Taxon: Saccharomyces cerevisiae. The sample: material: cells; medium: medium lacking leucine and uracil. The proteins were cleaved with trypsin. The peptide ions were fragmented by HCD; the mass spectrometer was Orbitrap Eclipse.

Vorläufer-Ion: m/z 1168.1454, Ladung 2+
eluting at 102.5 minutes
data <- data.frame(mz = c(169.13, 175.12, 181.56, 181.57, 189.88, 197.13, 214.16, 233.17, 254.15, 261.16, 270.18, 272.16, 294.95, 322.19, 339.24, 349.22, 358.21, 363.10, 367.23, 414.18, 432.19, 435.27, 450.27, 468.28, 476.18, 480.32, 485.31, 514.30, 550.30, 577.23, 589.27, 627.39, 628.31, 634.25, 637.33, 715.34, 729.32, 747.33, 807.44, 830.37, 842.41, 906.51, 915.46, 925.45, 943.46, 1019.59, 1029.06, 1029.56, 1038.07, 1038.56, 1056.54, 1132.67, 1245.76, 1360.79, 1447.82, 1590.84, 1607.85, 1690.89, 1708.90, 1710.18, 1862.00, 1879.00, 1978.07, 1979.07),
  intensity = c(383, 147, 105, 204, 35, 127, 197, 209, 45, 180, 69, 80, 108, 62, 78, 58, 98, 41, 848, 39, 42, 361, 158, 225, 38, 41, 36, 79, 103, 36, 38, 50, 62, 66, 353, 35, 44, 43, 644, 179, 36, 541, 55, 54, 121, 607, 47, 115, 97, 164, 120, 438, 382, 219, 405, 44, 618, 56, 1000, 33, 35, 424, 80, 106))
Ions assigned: int. PV-CO (169.13) | y1 (175.12) | int. PV (197.13) | a2 (233.17) | int. K[+42.0106]T-H2O (254.15) | b2 (261.16) | int. VK[+42.0106] (270.18) | int. K[+42.0106]T (272.16) | y2 (322.19) | b3 (358.21) | int. C[+57.0215]SD (363.10) | int. PVK[+42.0106] (367.23) | int. K[+42.0106]TC[+57.0215]-H2O (414.18) | int. K[+42.0106]TC[+57.0215] (432.19) | y3 (435.27) | int. PVK[+42.0106]T (468.28) | int. C[+57.0215]SDL (476.18) | int. LPVK[+42.0106] (480.32) | y4 (550.30) | b5 (627.39) | int. PVK[+42.0106]TC[+57.0215] (628.31) | y5 (637.33) | int. PVK[+42.0106]TC[+57.0215]S (715.34) | y6 (807.44) | y7 (906.51) | y8 (1019.59) | y17-H2O²⁺ (1029.06) | y17-NH3²⁺ (1029.56) | y17²⁺ (1038.07) | y17²⁺ iso1 (1038.56) | y9 (1132.67) | y10 (1245.76) | y11 (1360.79) | y12 (1447.82) | y13 (1607.85) | y14-H2O (1690.89) | y14 (1708.90) | y15 (1879.00) | y16 (1978.07) | y16 iso1 (1979.07)
Leading candidate: FLPVK[+42.0106]TC[+57.0215]SDLLLVK[+42.0106]SDLFR
Estimated confidence: 0.90
Chemical formula: C108H175N25O30S
Precursor error: +4.5 ppm
Share of listed intensity explained: 83%
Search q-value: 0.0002
Species: Saccharomyces cerevisiae
Observed mass: 2334.276 Da
Stretches of unproven order: F1-L2